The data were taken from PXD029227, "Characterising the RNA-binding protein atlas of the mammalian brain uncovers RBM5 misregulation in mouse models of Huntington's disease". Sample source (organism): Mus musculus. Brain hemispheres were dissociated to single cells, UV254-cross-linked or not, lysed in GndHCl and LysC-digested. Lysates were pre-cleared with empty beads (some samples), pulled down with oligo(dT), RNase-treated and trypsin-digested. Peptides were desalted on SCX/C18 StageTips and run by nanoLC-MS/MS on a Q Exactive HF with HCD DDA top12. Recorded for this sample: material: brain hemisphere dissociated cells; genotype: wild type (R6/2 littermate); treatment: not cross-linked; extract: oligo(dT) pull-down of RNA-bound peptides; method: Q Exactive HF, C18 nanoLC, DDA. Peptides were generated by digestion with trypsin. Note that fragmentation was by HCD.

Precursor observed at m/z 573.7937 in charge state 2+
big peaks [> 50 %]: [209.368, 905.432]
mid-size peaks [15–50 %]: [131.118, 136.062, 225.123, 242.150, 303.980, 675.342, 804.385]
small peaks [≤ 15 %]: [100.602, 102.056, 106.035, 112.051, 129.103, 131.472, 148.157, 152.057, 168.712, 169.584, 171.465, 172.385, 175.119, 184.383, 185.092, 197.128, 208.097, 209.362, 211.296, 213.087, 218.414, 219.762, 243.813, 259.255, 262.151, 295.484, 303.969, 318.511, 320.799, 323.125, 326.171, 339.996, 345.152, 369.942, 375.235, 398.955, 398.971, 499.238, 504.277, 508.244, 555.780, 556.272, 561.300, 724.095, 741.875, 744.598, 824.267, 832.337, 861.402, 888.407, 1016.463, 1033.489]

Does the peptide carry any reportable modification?
Negative.

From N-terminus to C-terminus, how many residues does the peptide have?
The peptide is 10 residues long.

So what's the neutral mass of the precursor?
The expression (m/z − 1.00728) × 2 evaluates to 1145.573 Da.

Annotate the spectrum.
175.119 y1; 262.151 y2; 375.235 y3; 504.277 y4; 561.300 y5; 675.342 y6; 804.385 y7; 905.432 y8; 1033.489 y9; 242.150 b2; 888.407 y8-NH3; 1016.463 y9-NH3; 508.244 y9-H2O 2+; 225.123 b2-NH3; 326.171 b3-NH3; 102.056 immonium E

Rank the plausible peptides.
LQTENGELSR
Estimated confidence: near certain

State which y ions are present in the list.
y1, y2, y3, y4, y5, y6, y7, y8 and y9.

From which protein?
Myosin-7 (Myh7, Q91Z83), residues 1280 to 1289.

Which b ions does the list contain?
b2.